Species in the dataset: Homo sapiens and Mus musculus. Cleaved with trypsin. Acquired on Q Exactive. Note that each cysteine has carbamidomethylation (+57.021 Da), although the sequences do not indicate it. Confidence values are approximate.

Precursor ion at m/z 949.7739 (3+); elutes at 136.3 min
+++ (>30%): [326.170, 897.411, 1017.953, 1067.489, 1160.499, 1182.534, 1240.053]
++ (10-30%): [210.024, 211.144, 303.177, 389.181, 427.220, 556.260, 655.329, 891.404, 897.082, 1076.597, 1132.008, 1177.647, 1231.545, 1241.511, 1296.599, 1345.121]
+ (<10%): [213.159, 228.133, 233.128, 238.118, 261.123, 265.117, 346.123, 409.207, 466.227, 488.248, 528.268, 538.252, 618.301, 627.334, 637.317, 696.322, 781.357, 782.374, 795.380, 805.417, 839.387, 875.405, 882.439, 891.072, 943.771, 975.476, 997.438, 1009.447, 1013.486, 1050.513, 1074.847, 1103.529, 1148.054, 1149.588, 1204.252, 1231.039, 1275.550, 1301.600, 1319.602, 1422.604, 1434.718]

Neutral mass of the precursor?
Taking the proton mass 1.00728 off the m/z and then multiplying by 3 gives 2846.300 Da.

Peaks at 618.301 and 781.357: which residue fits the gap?
The gap amounts to 163.056; the matching residue is tyrosine (Y) at residue mass 163.063.

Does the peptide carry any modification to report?
No, none.

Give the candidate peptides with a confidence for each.
GTPLDTEVPMERVFDYSEYWEGAR 99%

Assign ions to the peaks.
211.144 int. PL; 228.133 a3; 238.118 b3-H2O; 303.177 y3; 326.170 int. PLD; 346.123 int. DTE; 427.220 int. TPLD; 466.227 b5-H2O; 556.260 int. PLDTE; 618.301 y5; 655.329 int. PLDTEV; 696.322 b7-H2O; 781.357 y6; 795.380 b8-H2O; 839.387 y13++; 897.082 y22+++; 897.411 y22+++ M+1; 943.771 p-H2O+++; 997.438 y8; 1009.447 y16-NH3++; 1017.953 y16++; 1067.489 y17++; 1132.008 y18++; 1160.499 y9; 1182.534 y19++; 1231.039 y20-H2O++; 1231.545 y20-NH3++; 1240.053 y20++; 1296.599 y21++; 1345.121 y22++; 1422.604 y11